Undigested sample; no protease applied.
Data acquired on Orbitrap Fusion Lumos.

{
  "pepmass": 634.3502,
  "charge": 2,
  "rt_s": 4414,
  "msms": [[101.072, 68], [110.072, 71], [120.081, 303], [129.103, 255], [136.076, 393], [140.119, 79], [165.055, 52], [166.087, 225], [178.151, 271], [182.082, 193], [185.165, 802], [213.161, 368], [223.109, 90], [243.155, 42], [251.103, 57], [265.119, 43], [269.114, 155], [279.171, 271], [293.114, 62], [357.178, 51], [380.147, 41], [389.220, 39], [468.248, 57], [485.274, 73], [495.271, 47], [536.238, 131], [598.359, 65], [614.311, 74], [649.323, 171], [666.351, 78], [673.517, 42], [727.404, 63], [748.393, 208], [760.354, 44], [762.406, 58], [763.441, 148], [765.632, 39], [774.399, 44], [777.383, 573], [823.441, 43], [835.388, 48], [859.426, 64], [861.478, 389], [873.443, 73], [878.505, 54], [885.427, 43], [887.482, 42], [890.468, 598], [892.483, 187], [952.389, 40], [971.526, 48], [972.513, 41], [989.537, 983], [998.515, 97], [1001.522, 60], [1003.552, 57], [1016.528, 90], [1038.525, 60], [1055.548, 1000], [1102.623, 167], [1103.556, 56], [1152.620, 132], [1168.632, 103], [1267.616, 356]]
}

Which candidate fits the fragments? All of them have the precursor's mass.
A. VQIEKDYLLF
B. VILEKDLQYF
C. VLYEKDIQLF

C, sequence VLYEKDIQLF. Matched b and y ions stand at 7 for A, 5 for B and 12 for C.

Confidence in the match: 99%
Identified fragments:
* 101.072 = imm(Q)
* 120.081 = imm(F)
* 136.076 = imm(Y)
* 166.087 = y1
* 185.165 = a2
* 213.161 = b2
* 265.119 = int YE-CO
* 279.171 = y2
* 293.114 = int YE
* 357.178 = int DIQ
* 389.220 = y3-H2O
* 485.274 = int KDIQ
* 495.271 = b8++
* 536.238 = int YEKD
* 748.393 = b6
* 763.441 = y6
* 861.478 = b7
* 892.483 = y7
* 971.526 = b8-H2O
* 972.513 = b8-NH3
* 989.537 = b8
* 1038.525 = y8-NH3
* 1055.548 = y8
* 1102.623 = b9
* 1168.632 = y9